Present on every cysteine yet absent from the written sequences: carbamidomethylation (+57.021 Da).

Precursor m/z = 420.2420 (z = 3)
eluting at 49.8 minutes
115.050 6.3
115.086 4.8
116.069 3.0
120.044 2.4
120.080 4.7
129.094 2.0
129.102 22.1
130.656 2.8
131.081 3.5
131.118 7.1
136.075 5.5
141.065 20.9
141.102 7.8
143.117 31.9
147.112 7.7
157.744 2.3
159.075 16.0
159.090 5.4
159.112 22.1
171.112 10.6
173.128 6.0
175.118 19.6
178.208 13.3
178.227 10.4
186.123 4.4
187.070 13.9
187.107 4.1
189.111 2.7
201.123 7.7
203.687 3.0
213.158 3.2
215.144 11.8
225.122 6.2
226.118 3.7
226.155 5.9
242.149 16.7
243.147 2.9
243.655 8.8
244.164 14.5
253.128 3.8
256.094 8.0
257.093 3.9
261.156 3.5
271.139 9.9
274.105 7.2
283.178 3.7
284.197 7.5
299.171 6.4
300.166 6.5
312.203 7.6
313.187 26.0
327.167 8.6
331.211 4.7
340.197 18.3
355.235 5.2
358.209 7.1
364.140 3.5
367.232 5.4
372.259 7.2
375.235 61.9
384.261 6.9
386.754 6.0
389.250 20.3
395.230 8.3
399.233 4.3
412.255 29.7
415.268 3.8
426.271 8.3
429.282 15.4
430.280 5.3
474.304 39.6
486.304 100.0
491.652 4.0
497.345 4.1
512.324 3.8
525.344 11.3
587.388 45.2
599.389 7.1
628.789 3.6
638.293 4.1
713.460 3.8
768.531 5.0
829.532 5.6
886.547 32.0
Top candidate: ADSVGK(gg)LVTVR, almost certain, 99%
Formula: C53H95N17O18 | Calculated monoisotopic mass: 1257.7041 Da | Mass error: +0.1 ppm | Matched intensity: 28% | Precursor neutral mass: 1257.704 Da | Order not shown by the fragments: A1-D2, T9-V10
Peak labels:
a2 159.08
y1 175.12
b2 187.07
b3-H2O 256.09
b3 274.11
y3-NH3 358.21
y3 375.24
int(VGK(gg)) 399.23
y6(2+) 415.27
y4 474.30
y5 587.39
y6 829.53
y7 886.55

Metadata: The sample originates from Homo sapiens. The study maps ubiquitylation sites in the ubiquitin ligase mysterin by ubiquitin remnant (K-ε-GG) profiling. HEK293T cells transiently expressed FLAG-tagged wild-type mysterin or its RING finger, RZ finger, ATPase, or combined mutants, or an empty mock control, each in duplicate. Protease used: trypsin. Run on Orbitrap Fusion Lumos, fragmented with HCD.